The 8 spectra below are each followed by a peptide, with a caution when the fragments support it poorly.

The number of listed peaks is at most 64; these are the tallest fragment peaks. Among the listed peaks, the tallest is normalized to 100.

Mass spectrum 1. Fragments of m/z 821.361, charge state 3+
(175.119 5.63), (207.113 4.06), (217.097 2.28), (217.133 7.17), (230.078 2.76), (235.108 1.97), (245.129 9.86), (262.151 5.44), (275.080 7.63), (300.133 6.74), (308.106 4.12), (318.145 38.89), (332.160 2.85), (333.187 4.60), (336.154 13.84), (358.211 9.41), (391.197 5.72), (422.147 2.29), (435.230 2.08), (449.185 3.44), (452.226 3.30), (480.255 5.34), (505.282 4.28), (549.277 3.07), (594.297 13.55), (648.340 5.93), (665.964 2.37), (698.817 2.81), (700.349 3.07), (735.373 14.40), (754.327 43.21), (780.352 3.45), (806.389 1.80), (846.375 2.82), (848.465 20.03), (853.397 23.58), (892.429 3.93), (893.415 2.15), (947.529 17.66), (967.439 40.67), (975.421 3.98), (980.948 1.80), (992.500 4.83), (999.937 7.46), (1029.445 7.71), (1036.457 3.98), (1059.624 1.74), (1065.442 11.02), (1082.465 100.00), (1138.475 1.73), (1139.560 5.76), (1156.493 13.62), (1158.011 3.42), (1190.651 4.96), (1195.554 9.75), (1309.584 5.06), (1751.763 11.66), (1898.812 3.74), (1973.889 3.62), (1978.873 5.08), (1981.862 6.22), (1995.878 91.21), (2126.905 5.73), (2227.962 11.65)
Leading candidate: no confident match

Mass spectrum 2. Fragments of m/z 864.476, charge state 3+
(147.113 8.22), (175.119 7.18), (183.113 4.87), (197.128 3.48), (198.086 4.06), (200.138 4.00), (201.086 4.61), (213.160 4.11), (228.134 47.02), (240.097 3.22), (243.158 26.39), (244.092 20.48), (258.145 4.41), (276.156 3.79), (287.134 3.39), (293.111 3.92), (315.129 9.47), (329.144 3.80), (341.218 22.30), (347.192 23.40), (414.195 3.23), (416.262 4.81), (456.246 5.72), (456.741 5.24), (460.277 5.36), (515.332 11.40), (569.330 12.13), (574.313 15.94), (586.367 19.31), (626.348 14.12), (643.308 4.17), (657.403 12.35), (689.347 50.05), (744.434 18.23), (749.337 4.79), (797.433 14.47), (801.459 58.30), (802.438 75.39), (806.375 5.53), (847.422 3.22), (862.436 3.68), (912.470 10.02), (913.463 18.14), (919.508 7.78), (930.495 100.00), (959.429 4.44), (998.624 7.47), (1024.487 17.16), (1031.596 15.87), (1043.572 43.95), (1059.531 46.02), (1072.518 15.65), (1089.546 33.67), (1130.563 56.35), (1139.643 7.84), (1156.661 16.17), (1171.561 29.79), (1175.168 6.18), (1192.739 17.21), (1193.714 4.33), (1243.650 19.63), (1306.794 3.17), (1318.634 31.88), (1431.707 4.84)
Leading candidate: unidentified

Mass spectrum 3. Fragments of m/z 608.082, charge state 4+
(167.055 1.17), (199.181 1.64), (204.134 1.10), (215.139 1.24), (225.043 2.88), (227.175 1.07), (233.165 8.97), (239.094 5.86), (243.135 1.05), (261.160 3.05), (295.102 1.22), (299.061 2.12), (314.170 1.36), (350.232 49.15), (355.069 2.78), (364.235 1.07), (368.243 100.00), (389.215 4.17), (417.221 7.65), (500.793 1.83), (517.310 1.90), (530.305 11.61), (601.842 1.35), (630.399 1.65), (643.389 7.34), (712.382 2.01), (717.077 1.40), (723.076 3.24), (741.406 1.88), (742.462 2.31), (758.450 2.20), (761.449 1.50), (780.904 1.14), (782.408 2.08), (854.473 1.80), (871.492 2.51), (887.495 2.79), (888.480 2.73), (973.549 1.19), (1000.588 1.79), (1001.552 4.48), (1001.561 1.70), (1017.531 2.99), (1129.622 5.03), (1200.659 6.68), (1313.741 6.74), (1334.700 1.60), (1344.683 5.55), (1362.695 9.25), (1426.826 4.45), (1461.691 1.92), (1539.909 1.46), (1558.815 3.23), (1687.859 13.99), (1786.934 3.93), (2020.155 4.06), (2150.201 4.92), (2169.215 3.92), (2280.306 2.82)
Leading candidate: LLHGYQPAHPTFPVEVLINAGR
ID confidence: fairly confident
Fragment ions: a2 at 199.181; b2 at 227.175; b3 at 364.235; y4 at 417.221; y5 at 530.305; y6 at 643.389; b6 at 712.382; y7 at 742.462; y8-NH3 at 854.473; y8 at 871.492; b9 at 1017.531; a12 at 1334.700; b12-H2O at 1344.683; b12 at 1362.695; b14 at 1558.815; b15 at 1687.859; b16 at 1786.934

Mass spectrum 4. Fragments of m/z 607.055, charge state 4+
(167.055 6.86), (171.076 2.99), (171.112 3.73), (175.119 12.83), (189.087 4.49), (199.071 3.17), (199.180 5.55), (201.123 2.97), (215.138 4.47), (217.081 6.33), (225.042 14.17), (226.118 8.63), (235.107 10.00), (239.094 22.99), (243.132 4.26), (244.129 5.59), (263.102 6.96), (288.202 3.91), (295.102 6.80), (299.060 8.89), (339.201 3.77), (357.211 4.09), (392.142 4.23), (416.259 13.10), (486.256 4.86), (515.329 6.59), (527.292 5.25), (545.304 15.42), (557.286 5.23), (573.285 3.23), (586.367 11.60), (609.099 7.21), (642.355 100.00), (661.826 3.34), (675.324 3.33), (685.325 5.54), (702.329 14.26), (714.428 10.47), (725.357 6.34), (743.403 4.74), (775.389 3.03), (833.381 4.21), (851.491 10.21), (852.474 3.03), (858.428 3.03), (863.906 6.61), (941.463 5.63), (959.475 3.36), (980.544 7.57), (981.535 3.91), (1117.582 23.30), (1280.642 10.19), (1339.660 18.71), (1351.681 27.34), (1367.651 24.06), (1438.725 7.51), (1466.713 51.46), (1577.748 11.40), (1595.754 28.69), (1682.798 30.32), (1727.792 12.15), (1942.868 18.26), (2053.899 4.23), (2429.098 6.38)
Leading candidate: DFEESK[Methyl]GRGFSIVTDTPELQR
ID confidence: tentative
Also possible: DFEE[Methyl]SKGRGFSIVTDTPELQR (doubtful); DFEESKGR[Methyl]GFSIVTDTPELQR (doubtful)
These differ only in where the modification sits.
Fragment ions, taking the likeliest candidate: y1 at 175.119; internal-ES-CO at 189.087; internal-ES-H2O at 199.071; internal-SI at 201.123; internal-EL-CO at 215.138; internal-ES at 217.081; a2 at 235.107; internal-EL at 243.132; b2 at 263.102; b3 at 392.142; y3 at 416.259; y4-H2O at 527.292; y4 at 545.304; y5 at 642.355; b12-H2O++ at 675.324; b13-NH3++ at 725.357; y6 at 743.403; b14-H2O++ at 775.389; b15-NH3++ at 833.381; y7 at 858.428; y8-H2O at 941.463; y8 at 959.475; a12 at 1339.660; b12 at 1367.651; a13 at 1438.725; b13 at 1466.713; b15 at 1682.798

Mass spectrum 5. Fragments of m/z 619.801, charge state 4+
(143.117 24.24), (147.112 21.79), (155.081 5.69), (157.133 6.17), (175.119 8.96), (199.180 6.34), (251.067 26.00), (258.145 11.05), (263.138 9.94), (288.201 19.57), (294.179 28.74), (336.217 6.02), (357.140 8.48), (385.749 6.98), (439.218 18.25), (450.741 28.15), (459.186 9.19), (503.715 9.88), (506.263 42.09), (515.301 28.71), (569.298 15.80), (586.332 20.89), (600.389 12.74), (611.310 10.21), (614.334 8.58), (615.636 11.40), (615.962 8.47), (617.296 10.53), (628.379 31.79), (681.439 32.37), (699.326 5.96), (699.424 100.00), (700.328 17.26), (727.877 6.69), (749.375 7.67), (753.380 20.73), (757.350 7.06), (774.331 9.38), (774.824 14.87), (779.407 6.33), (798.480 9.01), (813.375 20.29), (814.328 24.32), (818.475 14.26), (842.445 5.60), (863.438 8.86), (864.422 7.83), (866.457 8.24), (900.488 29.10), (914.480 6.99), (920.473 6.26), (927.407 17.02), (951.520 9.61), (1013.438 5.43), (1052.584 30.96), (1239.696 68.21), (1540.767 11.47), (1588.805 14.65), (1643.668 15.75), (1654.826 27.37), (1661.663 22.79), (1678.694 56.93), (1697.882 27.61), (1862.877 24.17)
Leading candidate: IC[Carbamidomethyl]K[Methyl]VLAVNQENEHLMEDYEK
ID confidence: tentative
Fragment ions: y1 at 147.112; y2-H2O at 258.145; y3 at 439.218; b4 at 515.301; a5 at 600.389; b5 at 628.379; b6 at 699.424; b7 at 798.480; y6 at 814.328; y7 at 927.407; y13-NH3 at 1661.663; y13 at 1678.694

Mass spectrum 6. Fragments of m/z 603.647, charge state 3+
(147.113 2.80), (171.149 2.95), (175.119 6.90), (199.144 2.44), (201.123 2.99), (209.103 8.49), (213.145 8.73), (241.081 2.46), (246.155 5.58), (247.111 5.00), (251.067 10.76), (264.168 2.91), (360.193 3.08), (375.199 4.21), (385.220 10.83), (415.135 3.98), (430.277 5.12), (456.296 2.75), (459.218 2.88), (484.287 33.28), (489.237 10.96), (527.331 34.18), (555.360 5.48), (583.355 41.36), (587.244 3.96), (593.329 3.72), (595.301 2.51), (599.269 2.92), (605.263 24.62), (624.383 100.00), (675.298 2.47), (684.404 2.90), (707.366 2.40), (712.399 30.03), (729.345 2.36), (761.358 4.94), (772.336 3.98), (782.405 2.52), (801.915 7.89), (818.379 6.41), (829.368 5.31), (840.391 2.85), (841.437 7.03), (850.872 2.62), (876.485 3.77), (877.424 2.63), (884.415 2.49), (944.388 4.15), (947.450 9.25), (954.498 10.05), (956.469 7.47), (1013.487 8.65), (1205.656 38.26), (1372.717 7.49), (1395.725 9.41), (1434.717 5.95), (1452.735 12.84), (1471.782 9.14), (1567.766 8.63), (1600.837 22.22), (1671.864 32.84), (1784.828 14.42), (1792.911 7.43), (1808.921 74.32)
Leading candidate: HAEVVAS[Formyl]IKAREDEAR
ID confidence: doubtful
Also possible: HAEVVASIK[Formyl]AREDEAR (doubtful)
These differ only in where the modification sits.
Fragment ions, taking the likeliest candidate: y1 at 175.119; b2 at 209.103; y2 at 246.155; y3 at 375.199; y12 at 1372.717; b13 at 1434.717; y13 at 1471.782; y14 at 1600.837; y15 at 1671.864; p at 1808.921

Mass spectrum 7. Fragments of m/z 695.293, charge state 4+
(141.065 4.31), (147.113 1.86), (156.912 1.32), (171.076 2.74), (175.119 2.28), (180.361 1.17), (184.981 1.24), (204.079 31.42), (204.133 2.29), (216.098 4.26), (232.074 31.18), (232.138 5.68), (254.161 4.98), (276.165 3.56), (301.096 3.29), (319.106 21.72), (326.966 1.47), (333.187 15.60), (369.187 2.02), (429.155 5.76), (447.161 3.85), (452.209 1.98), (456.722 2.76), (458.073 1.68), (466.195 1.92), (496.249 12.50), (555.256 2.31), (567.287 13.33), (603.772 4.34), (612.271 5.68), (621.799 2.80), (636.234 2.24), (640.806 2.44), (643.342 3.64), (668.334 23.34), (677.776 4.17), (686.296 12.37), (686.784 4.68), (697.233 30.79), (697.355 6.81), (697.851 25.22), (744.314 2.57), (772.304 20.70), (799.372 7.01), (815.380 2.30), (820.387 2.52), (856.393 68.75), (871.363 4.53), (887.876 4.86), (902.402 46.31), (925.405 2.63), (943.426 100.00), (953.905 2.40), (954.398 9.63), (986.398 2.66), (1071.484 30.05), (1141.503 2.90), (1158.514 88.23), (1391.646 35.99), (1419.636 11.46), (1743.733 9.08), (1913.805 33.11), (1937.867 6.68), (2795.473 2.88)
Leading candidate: RPDGEGC[Carbamidomethyl]VDEN[Deamidated]EC[Carbamidomethyl]QTKPGIC[Carbamidomethyl]ENGR
ID confidence: doubtful
Also possible: RPDGEGC[Carbamidomethyl]VDENEC[Carbamidomethyl]QTKPGIC[Carbamidomethyl]EN[Deamidated]GR (doubtful)
These differ only in where the modification sits.
Fragment ions, taking the likeliest candidate: y1 at 175.119; y2 at 232.138; b2 at 254.161; b3 at 369.187; b5 at 555.256; b6 at 612.271; y11-NH3++ at 621.799; b7 at 772.304; b8 at 871.363; y15-H2O++ at 887.876; y8 at 902.402; y16++ at 954.398; b9 at 986.398; y12 at 1419.636

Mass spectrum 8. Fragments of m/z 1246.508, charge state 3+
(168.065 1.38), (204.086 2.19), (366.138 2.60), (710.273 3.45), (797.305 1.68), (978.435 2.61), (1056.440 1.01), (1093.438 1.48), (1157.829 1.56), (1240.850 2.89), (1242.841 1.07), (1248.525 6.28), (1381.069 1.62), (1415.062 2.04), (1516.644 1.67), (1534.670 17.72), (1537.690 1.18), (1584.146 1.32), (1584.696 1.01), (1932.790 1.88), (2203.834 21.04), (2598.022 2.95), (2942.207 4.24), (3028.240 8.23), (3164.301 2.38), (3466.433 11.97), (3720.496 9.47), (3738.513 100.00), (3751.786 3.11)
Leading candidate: C[Carbamidomethyl]Q[Ammonia-loss]PGFHSLTEAGC[Carbamidomethyl]RPC[Carbamidomethyl]SC[Carbamidomethyl]DPSGSIDEC[Carbamidomethyl]NIETGR
ID confidence: tentative
Fragment ions: b6 at 710.273; b7 at 797.305; y8 at 978.435; y9 at 1093.438; p-NH3+++ at 1240.850; y14-H2O at 1516.644; y14 at 1534.670; b14 at 1584.696; b19 at 2203.834; y23 at 2598.022; y27 at 3028.240; y31 at 3466.433

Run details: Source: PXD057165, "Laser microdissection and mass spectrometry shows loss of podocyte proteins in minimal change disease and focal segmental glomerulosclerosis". Source organism: Homo sapiens. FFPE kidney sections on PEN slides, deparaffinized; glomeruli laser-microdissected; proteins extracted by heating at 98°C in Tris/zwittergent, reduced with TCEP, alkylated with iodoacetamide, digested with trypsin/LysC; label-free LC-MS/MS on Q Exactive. Digestion was done with trypsin. Acquired on Q Exactive.